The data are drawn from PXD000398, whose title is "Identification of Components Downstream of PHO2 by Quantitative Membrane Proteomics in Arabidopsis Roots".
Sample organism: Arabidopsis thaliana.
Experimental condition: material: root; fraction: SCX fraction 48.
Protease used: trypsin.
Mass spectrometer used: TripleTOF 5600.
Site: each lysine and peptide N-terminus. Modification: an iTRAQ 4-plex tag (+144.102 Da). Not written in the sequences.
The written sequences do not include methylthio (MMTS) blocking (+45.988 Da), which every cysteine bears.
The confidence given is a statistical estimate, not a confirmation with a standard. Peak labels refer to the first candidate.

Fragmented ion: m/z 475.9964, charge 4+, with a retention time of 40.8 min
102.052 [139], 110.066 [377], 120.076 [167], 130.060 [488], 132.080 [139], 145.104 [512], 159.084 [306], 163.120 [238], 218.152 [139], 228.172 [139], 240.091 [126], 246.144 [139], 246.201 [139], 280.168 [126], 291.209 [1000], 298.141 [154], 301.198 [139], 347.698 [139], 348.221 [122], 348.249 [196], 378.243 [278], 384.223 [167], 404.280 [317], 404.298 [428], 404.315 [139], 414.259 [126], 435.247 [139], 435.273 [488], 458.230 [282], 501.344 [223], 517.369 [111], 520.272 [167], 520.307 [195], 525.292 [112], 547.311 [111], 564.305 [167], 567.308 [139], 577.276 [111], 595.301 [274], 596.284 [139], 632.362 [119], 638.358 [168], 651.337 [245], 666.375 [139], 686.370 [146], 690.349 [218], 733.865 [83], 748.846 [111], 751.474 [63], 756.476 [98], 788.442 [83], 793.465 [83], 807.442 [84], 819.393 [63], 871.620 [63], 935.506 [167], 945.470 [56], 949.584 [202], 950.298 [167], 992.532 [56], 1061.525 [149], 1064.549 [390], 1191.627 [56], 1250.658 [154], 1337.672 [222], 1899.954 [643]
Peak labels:
- y2 +SK, 378.243
- y3 +G, 435.273
- y4 +E, 564.305
- y5 +S, 651.337
- b3 +TPD, 458.230
- b4 +H, 595.301
- b6 +VL, 807.442
- b7 +Q, 935.506
- b8 +E, 1064.549
- b10 +WS, 1337.672
- b11^2 +E, 733.865
- y13-H2O^2, 819.393
- b4-H2O, 577.276
Possible sequences:
* TPDHVLQEWSEGSK | near certain, 99%
Elemental formula: C78[13C]6H129N21[15N]2O27
Mass error: -0.3 ppm
Explained intensity: 22%
Bonds covered: 9 of 13
Observed mass: 1899.956 Da
Stretches of unproven order: T1-D3, V5-L6, S13-K14